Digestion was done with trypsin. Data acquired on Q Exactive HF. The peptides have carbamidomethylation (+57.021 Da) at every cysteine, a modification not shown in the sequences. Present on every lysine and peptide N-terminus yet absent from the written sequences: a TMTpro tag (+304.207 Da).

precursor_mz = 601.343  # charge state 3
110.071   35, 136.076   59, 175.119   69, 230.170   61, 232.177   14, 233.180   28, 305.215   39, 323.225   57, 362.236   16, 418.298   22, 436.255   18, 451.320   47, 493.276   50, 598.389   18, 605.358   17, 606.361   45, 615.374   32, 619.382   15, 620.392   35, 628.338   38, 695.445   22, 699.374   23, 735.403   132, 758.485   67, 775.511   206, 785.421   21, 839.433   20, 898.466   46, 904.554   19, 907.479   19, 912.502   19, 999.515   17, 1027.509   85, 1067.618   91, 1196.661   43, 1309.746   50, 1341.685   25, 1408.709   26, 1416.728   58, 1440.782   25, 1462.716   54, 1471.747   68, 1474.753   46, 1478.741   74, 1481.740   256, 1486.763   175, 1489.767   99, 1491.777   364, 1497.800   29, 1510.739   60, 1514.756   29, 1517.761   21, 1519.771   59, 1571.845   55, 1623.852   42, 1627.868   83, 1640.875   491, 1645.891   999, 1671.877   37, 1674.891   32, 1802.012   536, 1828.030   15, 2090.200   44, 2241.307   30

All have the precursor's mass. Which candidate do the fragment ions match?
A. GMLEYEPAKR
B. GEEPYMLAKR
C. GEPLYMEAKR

The peptide is GMLEYEPAKR (A). Matched b and y ion counts: 13 for A, 3 for B and 3 for C.

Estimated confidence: confident
Peak assignments: y1 at 175.119; y4 at 775.511; y5 at 904.554; y6 at 1067.618; y7 at 1196.661; y8 at 1309.746; y9 at 1440.782; b1 at 362.236; b2 at 493.276; b3 at 606.361; b4 at 735.403; b5 at 898.466; b6 at 1027.509; y4-NH3 at 758.485; a6 at 999.515; precursor at 1802.012; imm Y at 136.076; intact tag at 305.215